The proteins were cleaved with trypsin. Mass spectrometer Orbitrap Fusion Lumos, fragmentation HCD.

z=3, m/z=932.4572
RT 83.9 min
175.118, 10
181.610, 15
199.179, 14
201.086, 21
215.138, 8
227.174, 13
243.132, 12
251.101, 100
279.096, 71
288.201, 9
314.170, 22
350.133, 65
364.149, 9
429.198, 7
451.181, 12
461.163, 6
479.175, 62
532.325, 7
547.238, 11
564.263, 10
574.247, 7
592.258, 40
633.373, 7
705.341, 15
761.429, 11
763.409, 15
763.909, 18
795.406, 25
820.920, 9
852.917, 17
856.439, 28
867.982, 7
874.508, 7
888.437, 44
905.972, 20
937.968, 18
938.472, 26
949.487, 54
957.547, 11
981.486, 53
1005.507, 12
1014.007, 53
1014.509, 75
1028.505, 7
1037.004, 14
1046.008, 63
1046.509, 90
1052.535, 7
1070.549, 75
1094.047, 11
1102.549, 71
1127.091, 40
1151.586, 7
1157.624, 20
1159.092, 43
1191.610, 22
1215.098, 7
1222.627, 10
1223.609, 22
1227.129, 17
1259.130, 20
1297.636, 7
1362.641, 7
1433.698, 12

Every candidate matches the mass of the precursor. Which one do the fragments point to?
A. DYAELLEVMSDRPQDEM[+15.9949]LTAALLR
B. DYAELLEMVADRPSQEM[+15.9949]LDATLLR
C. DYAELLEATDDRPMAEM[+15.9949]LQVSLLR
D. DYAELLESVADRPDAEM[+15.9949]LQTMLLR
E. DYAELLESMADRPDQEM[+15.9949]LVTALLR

Choice D (DYAELLESVADRPDAEM[+15.9949]LQTMLLR). Matched b and y ions by option: 13 for A, 13 for B, 13 for C, 23 for D and 14 for E.

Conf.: 99%
Explained peaks: 175.12 is y1+, 199.18 is internal LL-CO, 201.09 is internal AE, 215.14 is internal EL-CO, 227.17 is internal LL, 243.13 is internal EL, 251.10 is a2+, 279.10 is b2+, 288.20 is y2+, 314.17 is internal AEL, 350.13 is b3+, 364.15 is internal YAE, 451.18 is a4+, 461.16 is b4-H2O+, 479.18 is b4+, 532.33 is y4+, 564.26 is a5+, 574.25 is b5-H2O+, 592.26 is b5+, 633.37 is y5+, 705.34 is b6+, 761.43 is y6+, 763.41 is y13-CH4SO++, 763.91 is y13-CH4SO++ 13C, 795.41 is y13++, 820.92 is y14-CH4SO++, 852.92 is y14++, 856.44 is y15-CH4SO++, 874.51 is y7+, 888.44 is y15++, 905.97 is y16-CH4SO++, 937.97 is y16++, 938.47 is y16++ 13C, 949.49 is y17-CH4SO++, 957.55 is y8-CH4SO+, 981.49 is y17++, 1014.01 is y18-CH4SO++, 1014.51 is y18-CH4SO++ 13C, 1037.00 is y18-H2O++, 1046.01 is y18++, 1046.51 is y18++ 13C, 1070.55 is y19-CH4SO++, 1102.55 is y19++, 1127.09 is y20-CH4SO++, 1157.62 is y10-CH4SO+, 1159.09 is y20++, 1191.61 is y21-CH4SO++, 1215.10 is y21-NH3++, 1223.61 is y21++, 1227.13 is y22-CH4SO++, 1259.13 is y22++, 1362.64 is b12+, 1433.70 is y12+